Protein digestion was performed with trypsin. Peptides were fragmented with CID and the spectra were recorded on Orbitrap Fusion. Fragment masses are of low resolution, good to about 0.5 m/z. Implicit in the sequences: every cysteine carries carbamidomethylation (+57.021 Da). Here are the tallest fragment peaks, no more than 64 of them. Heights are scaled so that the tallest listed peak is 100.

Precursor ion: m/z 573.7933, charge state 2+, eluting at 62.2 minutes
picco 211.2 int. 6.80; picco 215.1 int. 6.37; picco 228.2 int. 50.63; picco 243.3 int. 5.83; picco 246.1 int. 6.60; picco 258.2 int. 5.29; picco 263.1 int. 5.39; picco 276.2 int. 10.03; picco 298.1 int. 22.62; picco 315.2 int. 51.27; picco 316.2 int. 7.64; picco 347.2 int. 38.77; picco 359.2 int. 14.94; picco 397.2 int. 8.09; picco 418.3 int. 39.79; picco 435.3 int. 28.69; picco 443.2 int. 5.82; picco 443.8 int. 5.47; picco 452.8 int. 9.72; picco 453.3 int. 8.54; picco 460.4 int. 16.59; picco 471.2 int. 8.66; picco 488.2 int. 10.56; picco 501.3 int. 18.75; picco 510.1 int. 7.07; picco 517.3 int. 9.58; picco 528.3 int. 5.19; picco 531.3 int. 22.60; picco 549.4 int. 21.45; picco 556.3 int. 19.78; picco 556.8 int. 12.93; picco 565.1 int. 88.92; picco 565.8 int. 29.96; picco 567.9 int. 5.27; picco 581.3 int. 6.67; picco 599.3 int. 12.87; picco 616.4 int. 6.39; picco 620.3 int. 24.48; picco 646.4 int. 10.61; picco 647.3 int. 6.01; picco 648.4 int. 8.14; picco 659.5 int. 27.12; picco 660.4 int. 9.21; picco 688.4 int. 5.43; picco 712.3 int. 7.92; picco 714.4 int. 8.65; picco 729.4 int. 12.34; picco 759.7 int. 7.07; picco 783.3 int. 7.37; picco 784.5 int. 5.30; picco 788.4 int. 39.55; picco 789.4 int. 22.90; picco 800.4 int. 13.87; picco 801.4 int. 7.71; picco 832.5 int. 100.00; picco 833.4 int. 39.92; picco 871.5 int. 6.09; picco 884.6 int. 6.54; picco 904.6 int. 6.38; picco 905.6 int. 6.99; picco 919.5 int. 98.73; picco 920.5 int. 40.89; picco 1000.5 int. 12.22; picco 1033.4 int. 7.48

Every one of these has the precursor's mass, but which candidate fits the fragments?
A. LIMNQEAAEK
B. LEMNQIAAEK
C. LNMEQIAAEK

C, which is LNMEQIAAEK. Matching the b and y ions to the spectrum gives 12 for A, 16 for B and 18 for C.

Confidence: 0.99
Assignments: 211.2 b2-17, 228.2 b2, 258.2 y2-18, 276.2 y2, 347.2 y3, 359.2 b3, 418.3 y4, 460.4 y8^2+ or a4, 471.2 b4-17, 488.2 b4, 517.3 y9^2+, 531.3 y5, 565.1 p-18^2+, 599.3 b5-17, 616.4 b5, 659.5 y6, 660.4 y6 13C, 712.3 b6-17, 729.4 b6, 783.3 b7-17, 788.4 y7, 789.4 y7 13C, 800.4 b7, 801.4 b7 13C, 871.5 b8, 919.5 y8, 920.5 y8 13C, 1000.5 b9, 1033.4 y9